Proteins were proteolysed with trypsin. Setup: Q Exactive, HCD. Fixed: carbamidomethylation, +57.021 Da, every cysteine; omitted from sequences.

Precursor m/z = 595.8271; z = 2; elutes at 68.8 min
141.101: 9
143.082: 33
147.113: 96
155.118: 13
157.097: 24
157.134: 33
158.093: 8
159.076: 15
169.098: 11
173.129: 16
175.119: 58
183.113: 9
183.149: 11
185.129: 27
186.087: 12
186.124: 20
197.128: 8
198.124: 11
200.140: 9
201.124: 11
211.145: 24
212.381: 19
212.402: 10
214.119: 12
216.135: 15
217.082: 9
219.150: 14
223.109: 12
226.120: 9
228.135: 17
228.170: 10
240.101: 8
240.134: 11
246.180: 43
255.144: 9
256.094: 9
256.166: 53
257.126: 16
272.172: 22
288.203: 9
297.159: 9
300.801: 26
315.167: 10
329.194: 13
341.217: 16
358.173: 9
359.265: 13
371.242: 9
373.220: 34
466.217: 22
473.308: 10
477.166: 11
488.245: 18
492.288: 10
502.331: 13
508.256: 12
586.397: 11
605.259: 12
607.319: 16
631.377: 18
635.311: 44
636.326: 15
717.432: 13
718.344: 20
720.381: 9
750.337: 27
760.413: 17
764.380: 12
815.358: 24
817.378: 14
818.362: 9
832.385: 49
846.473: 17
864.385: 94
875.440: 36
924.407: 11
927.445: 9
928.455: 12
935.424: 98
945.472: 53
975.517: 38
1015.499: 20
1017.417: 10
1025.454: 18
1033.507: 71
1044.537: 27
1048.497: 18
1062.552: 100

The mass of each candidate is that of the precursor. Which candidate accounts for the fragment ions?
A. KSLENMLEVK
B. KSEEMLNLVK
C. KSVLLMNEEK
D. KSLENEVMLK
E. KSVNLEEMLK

B = KSEEMLNLVK.

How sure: confident
Labelled peaks:
- y1, 147.113
- b2-H2O, 198.124
- b2, 216.135
- y2-H2O, 228.170
- y2, 246.180
- LNL internal, 341.217
- y3, 359.265
- y4, 473.308
- SEEM internal, 477.166
- y5, 586.397
- b5, 605.259
- y6, 717.432
- b6, 718.344
- b7-NH3, 815.358
- b7, 832.385
- y7, 846.473
- b8, 945.472
- y8, 975.517
- b9, 1044.537
- y9, 1062.552